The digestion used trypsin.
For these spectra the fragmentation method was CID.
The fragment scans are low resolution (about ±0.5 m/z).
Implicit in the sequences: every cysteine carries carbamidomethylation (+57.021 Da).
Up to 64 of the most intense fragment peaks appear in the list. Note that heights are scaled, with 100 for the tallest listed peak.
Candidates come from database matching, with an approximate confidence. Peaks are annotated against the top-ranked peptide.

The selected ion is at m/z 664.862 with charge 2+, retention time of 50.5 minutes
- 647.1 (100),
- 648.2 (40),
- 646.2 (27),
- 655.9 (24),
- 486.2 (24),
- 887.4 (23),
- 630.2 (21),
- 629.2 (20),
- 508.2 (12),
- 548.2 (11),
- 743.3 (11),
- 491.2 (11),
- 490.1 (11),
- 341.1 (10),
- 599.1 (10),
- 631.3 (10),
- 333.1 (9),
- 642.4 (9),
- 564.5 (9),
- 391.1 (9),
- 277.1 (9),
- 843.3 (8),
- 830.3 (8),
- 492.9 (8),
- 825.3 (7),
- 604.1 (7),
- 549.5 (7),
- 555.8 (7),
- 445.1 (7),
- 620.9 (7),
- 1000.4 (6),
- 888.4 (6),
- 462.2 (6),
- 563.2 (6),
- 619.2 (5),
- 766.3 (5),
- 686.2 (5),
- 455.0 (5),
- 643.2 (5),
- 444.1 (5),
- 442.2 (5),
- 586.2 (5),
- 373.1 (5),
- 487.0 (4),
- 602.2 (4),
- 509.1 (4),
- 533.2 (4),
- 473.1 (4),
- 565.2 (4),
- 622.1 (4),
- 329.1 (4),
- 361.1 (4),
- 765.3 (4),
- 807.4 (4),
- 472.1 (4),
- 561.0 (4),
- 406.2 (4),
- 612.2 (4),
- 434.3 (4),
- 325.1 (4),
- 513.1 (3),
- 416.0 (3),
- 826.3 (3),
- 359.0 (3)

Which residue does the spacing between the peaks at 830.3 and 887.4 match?
A gap of 57.1 fits glycine (G), residue mass 57.0.

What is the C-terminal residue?
Arginine, i.e. R.

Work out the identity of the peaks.
486.2 y4 | 686.2 y6 +SL | 743.3 y7 +G | 830.3 y8 +S | 887.4 y9 +G | 444.1 y9 2+ | 1000.4 y10 +I | 329.1 b3 +LSQ | 442.2 b4 +I | 586.2 b6 +GS | 843.3 b9 +GSL | 825.3 b9-H2O | 599.1 y5 or y12-H2O 2+ | 655.9 prec-H2O 2+ | 487.0 y4 M+1 | 888.4 y9 M+1

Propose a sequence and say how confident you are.
LSQIGSGSLPVDR
Conf.: almost certain